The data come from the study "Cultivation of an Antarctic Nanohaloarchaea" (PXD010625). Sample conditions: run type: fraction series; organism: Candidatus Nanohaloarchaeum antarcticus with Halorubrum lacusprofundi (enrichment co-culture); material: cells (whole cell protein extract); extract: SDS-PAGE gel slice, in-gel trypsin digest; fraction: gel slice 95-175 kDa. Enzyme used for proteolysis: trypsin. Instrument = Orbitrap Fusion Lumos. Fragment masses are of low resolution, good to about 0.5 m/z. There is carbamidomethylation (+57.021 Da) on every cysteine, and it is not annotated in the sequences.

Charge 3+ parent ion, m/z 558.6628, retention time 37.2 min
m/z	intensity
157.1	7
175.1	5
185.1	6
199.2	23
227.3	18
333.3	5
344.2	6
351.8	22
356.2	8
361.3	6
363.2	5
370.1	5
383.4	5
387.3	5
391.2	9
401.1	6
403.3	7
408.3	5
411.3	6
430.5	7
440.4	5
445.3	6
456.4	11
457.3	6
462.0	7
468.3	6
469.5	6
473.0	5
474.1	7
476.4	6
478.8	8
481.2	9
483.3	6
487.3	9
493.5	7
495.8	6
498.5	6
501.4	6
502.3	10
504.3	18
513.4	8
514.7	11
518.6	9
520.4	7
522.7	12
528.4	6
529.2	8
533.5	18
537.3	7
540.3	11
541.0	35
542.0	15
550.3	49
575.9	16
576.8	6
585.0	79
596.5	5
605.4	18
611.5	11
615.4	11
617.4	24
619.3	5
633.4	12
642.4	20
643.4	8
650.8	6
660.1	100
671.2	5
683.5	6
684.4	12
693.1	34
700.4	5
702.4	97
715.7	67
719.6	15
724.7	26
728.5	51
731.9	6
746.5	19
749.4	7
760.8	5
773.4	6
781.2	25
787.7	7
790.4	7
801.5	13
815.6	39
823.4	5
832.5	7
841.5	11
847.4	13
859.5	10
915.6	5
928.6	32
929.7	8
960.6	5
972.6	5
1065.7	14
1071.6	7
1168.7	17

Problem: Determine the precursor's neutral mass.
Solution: Neutral mass = 3 × (m/z − 1.00728) = 1672.967 Da.

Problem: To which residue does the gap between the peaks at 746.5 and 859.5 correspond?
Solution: For a gap of 113.0, the match is leucine or isoleucine (L/I), with residue mass 113.1.

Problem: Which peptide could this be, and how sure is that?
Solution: LLEPGVHLIPPFVSR, 99%

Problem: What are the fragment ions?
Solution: 175.1 is y(1) | 199.2 is a(2) | 227.3 is b(2) | 344.2 is y(3)-NH3 | 351.8 is y(6)(2+) | 356.2 is b(3) or y(9)(3+) | 361.3 is y(3) | 430.5 is b(8)(2+) | 533.5 is y(9)(2+) | 605.4 is y(5) | 611.5 is y(11)(2+) | 660.1 is y(12)(2+) | 684.4 is y(6)-H2O | 702.4 is y(6) | 715.7 is y(13)-H2O(2+) | 724.7 is y(13)(2+) | 728.5 is b(7)-H2O | 746.5 is b(7) | 781.2 is y(14)(2+) | 815.6 is y(7) | 859.5 is b(8) | 928.6 is y(8) | 929.7 is y(8) isotope | 972.6 is b(9) | 1065.7 is y(9)

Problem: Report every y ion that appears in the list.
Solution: y1, y3, y5, y6, y7, y8, y9, y11, y12, y13 and y14.

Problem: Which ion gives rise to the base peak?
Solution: Assignment for m/z 660.1: y(12)(2+), i.e. the last 12 residues (PGVHLIPPFVSR), charge 2+.

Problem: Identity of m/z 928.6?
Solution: The signal at m/z 928.6 corresponds to y(8), namely the last 8 residues (LIPPFVSR), charge 1+.